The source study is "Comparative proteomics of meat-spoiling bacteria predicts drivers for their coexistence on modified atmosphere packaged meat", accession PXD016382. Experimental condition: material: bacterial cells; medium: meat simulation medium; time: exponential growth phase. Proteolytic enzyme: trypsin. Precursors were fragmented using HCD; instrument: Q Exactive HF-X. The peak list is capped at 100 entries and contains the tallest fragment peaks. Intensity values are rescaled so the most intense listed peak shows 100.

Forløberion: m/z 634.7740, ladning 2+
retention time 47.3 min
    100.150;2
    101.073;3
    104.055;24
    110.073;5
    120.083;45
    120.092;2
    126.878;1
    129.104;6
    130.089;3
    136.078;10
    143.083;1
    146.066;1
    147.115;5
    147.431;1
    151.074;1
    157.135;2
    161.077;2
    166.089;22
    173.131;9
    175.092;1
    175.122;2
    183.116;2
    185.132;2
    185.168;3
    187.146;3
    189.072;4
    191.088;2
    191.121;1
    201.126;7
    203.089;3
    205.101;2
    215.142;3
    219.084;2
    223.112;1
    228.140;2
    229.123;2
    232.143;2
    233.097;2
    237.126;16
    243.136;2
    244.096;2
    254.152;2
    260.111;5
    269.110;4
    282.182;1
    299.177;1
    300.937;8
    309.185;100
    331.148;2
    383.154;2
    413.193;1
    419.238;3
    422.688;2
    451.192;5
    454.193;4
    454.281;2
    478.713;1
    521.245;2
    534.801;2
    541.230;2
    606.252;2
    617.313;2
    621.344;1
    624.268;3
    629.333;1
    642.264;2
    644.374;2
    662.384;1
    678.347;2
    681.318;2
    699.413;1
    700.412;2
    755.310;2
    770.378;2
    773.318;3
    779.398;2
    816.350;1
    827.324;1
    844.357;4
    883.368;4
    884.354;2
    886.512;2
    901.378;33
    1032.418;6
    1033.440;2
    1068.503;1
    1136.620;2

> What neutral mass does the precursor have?
The m/z less the proton mass (1.00728), all multiplied by 2, is 1267.533 Da.

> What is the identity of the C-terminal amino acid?
F = phenylalanine.

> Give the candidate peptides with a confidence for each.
{"MHNASTMAGMAF": "99%"}

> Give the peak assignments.
120.083: Imm-F | 901.378: b9 | 104.055: Imm-M | 166.089: y1 | 237.126: y2 | 1032.418: b10 | 451.192: b9++ | 260.111: internal-MAG | 110.073: Imm-H | 189.072: internal-GM | 454.193: b4 | 883.368: b9-H2O | 844.357: b8 | 269.110: b2 | 624.268: b6-H2O | 773.318: b7 | 203.089: internal-MA | 755.310: b7-H2O | 383.154: b3 | 541.230: b5 | 233.097: internal-TM | 884.354: b9-NH3 | 331.148: internal-AGMA | 161.077: internal-GM-CO | 827.324: b8-NH3 | 175.092: internal-MA-CO